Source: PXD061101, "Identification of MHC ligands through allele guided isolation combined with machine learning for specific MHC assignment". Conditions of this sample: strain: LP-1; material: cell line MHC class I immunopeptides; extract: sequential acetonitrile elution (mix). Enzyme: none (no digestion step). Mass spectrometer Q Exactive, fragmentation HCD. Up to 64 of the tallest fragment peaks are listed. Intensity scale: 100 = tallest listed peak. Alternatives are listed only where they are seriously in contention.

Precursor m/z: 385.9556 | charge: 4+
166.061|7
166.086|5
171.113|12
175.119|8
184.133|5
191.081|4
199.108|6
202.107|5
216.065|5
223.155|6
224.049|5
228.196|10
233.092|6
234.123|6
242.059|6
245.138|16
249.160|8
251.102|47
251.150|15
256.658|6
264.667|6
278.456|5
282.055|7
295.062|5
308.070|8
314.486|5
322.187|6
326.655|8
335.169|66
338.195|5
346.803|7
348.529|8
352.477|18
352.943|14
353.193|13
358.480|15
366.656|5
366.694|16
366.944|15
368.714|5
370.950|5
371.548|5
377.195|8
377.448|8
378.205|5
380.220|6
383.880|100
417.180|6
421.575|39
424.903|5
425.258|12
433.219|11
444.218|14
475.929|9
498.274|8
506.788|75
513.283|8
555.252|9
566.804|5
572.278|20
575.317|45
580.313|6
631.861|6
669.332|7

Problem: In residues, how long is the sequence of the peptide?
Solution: Peptide length = 11 residues.

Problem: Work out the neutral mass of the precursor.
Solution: The calculation (m/z − 1.00728) × 4 returns 1539.793 Da.

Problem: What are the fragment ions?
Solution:
  175.119 y1 +R
  368.714 y5++
  425.258 y6++ +I
  506.788 y7++ +Y
  338.195 y7+++
  575.317 y8++ +H
  383.880 y8+++
  631.861 y9++ +L
  421.575 y9+++
  475.929 y10+++ +Y
  498.274 y7-NH3++
  566.804 y8-NH3++
  251.102 a2
  223.155 internal LH-CO
  251.150 internal LH

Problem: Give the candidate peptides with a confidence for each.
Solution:
  DYLHYIRKYNR (99%)

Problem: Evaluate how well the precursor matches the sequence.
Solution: The calculated m/z is 385.9559, so the error is -0.9 ppm.